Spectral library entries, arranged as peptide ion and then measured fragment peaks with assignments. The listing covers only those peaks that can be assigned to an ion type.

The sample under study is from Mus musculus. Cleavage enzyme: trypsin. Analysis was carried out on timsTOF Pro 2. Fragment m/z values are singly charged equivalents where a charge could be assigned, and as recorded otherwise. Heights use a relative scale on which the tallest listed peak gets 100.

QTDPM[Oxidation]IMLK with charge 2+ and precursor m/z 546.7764
{327.127, 8%} <b3-H2O>
{328.109, 1%} <b3-NH3>
{345.135, 3%} <b3>
{358.177, 2%} <internal-PM[Oxidation]I>
{391.235, 20%} <y3>
{425.165, 5%} <b4-NH3>
{473.202, 2%} <internal-DPM[Oxidation]I>
{489.220, 7%} <internal-PM[Oxidation]IM>
{504.323, 12%} <y4>
{571.217, 2%} <b5-H2O>
{572.202, 18%} <b5-NH3>
{587.357, 3%} <y5-CH4SO>
{602.304, 2%} <internal-PM[Oxidation]IML>
{651.354, 9%} <y5>
{684.298, 2%} <b6-H2O>
{684.409, 21%} <y6-CH4SO>
{685.285, 13%} <b6-NH3>
{702.309, 2%} <b6>
{748.406, 100%} <y6>
{799.437, 7%} <y7-CH4SO>
{815.337, 5%} <b7-H2O>
{863.433, 33%} <y7>
{928.426, 7%} <b8-H2O>
{946.438, 4%} <b8>
{964.485, 11%} <y8>
Estimated probability: 0.99

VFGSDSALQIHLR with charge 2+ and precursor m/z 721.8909
{288.198, 1%} <y2>
{391.199, 1%} <b4>
{425.262, 7%} <y3>
{506.222, 3%} <b5>
{538.344, 6%} <y4>
{575.245, 1%} <b6-H2O>
{593.258, 1%} <b6>
{646.280, 1%} <b7-H2O>
{664.290, 2%} <b7>
{666.401, 8%} <y5>
{777.369, 1%} <b8>
{779.487, 9%} <y6>
{850.523, 5%} <y7>
{887.424, 1%} <b9-H2O>
{905.437, 2%} <b9>
{937.557, 6%} <y8>
{1018.528, 2%} <b10>
{1052.589, 3%} <y9>
{1139.613, 3%} <y10>
{1155.587, 2%} <b11>
{1196.633, 15%} <y11>
{1325.688, 2%} <y12-H2O>
{1343.703, 18%} <y12>
{1442.768, 100%} <parent>
Estimated probability: 0.99

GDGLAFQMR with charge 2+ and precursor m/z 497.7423
{230.074, 3%} <b3>
{306.156, 3%} <y2>
{343.159, 4%} <b4>
{386.199, 6%} <a5>
{414.195, 2%} <b5>
{434.215, 8%} <y3>
{564.260, 1%} <y4-NH3>
{581.285, 39%} <y4>
{652.321, 100%} <y5>
{765.408, 6%} <y6>
{822.425, 11%} <y7>
Estimated probability: 0.99

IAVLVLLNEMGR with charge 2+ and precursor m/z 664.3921
{284.193, 20%} <b3>
{363.180, 6%} <y3>
{369.284, 10%} <a4>
{383.263, 15%} <internal-AVLV>
{397.279, 32%} <b4>
{425.310, 1%} <internal-VLVL>
{468.354, 6%} <a5>
{492.218, 6%} <y4>
{496.347, 27%} <b5>
{581.436, 2%} <a6>
{589.234, 3%} <y5-NH3>
{606.263, 51%} <y5>
{609.430, 28%} <b6>
{655.381, 4%} <parent-H2O++>
{719.346, 66%} <y6>
{722.516, 12%} <b7>
{815.407, 2%} <y7-NH3>
{832.432, 100%} <y7>
{913.480, 2%} <y8-H2O>
{931.500, 65%} <y8>
{1026.558, 1%} <y9-H2O>
{1044.589, 26%} <y9>
{1143.658, 10%} <y10>
{1327.767, 24%} <parent>
Estimated probability: 0.99